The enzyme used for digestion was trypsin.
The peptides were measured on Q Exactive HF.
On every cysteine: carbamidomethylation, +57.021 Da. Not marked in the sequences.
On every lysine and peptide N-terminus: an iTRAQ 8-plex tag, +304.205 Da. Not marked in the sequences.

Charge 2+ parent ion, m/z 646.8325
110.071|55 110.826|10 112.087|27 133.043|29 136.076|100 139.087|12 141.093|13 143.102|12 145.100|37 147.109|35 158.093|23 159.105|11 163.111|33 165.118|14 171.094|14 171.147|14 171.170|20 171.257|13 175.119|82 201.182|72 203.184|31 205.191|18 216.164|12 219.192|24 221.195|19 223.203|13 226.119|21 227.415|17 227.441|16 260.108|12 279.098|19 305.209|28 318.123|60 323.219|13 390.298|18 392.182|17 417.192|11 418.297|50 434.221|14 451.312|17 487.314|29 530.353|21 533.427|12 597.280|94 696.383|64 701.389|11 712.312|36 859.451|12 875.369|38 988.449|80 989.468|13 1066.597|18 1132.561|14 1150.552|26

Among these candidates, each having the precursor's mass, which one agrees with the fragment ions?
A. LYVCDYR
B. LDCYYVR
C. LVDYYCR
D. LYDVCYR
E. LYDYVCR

The peptide is LYDYVCR (E). Series b and y, matched ions: 4 for A, 3 for B, 3 for C, 6 for D and 8 for E.

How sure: 0.98
Peak annotations:
- 136.076: Y immonium
- 597.280: y(4)
- 175.119: y(1)
- 696.383: b(3)
- 318.123: y(2)-NH3
- 418.297: b(1)
- 875.369: y(6)
- 712.312: y(5)
- 133.043: C(cam) immonium
- 112.087: R-NH3 immonium
- 158.093: y(1)-NH3
- 390.298: a(1)
- 434.221: y(3)
- 859.451: b(4)
- 417.192: y(3)-NH3